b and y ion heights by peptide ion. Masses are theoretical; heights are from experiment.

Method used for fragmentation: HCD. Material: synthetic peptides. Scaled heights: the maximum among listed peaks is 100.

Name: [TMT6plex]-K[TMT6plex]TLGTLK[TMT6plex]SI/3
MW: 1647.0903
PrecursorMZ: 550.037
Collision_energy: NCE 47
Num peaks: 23
132.102 12 y1
219.134 14 y2
294.218 61 b1(2+)
344.742 88 b2(2+)
345.242 24 y4(2+)
401.284 43 b3(2+)
429.794 78 b4(2+)
480.318 100 b5(2+)
480.818 43 y7(2+)
531.342 19 y8(2+)
536.860 28 b6(2+)
576.392 62 y3
587.428 38 b1
688.476 23 b2
689.476 39 y4
790.524 13 y5
801.560 16 b3
847.545 35 y6
858.581 25 b4
959.629 28 b5
960.629 24 y7
1061.677 15 y8
1072.713 12 b6

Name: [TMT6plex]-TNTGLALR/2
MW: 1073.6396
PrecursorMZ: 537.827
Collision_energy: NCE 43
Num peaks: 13
175.119 100 y1
288.203 7 y2
331.218 15 b1
359.240 6 y3
445.261 12 b2
472.324 3 y4
529.346 10 y5
546.308 10 b3
603.330 69 b4
630.393 9 y6
716.414 54 b5
744.436 14 y7
787.451 35 b6

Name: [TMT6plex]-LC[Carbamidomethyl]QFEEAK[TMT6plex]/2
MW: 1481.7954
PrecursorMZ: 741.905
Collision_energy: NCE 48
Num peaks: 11
343.254 100 b1
376.276 36 y1
447.313 33 y2
503.285 61 b2
576.355 12 y3
631.344 40 b3
705.398 6 y4
778.412 11 b4
852.466 3 y5
907.455 10 b5
1036.497 3 b6

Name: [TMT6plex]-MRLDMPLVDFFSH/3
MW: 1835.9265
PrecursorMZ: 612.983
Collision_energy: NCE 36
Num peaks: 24
156.077 54 y1
243.109 23 y2
259.160 2 b2(2+)
373.215 46 b4(2+)
390.177 3 y3
438.735 5 b5(2+)
487.262 7 b6(2+)
537.246 3 y4
543.804 16 b7(2+)
593.338 9 b8(2+)
650.851 100 b9(2+)
652.273 2 y5
724.386 22 b10(2+)
745.423 6 b4
751.341 2 y6
797.920 5 b11(2+)
841.436 4 b12(2+)
876.463 2 b5
961.478 2 y8
1086.600 2 b7
1092.518 1 y9
1185.669 1 b8
1300.695 8 b9
1447.764 2 b10

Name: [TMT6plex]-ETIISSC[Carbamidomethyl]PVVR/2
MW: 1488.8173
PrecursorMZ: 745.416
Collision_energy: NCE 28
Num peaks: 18
175.119 97 y1
274.187 6 y2
359.213 100 b1
460.260 61 b2
470.309 22 y4
573.345 61 b3
630.339 10 y5
686.429 56 b4
717.371 21 y6
773.461 21 b5
804.403 49 y7
860.493 9 b6
917.487 37 y8
1020.523 30 b7
1030.571 15 y9
1131.619 35 y10
1216.645 11 b9
1315.713 13 b10

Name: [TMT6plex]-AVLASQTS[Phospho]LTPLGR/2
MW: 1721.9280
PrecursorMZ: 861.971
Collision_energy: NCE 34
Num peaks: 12
175.119 58 y1
232.140 11 y2
301.207 100 b1
400.276 92 b2
442.277 71 y4
513.360 62 b3
543.325 62 y5
584.397 49 b4
656.409 32 y6
671.429 21 b5
799.488 25 b6
900.535 6 b7